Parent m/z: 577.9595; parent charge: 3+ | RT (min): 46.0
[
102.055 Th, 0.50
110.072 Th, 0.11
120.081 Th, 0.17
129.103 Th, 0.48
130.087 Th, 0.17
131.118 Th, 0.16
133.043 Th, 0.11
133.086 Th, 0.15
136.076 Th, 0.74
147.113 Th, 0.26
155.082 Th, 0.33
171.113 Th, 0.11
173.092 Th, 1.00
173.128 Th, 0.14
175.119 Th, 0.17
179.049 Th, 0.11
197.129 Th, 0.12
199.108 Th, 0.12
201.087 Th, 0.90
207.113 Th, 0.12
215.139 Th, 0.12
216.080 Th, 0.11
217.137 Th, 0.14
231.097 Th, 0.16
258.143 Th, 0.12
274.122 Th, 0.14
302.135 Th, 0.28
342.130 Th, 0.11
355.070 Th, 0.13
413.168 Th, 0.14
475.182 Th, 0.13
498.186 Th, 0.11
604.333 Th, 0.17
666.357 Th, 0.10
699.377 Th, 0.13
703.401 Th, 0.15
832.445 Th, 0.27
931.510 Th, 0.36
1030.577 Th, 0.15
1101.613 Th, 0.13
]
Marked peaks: 147.113 y1 +K; 604.333 y5; 703.401 y6 +V; 832.445 y7 +E; 931.510 y8 +V; 1030.577 y9 +V; 1101.613 y10 +A; 666.357 y12²⁺ +TE; 201.087 b2 +AE; 129.103 y1-H2O; 130.087 y1-NH3; 258.143 y2-H2O; 173.092 a2; 171.113 int(AV); 231.097 int(ET); 302.135 int(AET); 102.055 imm E
Leading candidate: AEAETEAVVEVAKEEK (99%)
Precursor error: -0.4 ppm
Intensity explained: 58%
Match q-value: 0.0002

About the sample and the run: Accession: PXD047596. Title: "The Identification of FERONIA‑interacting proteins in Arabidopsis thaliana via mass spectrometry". Sample origin: Arabidopsis thaliana. Enzyme: trypsin. Measured on Q Exactive HF-X (HCD).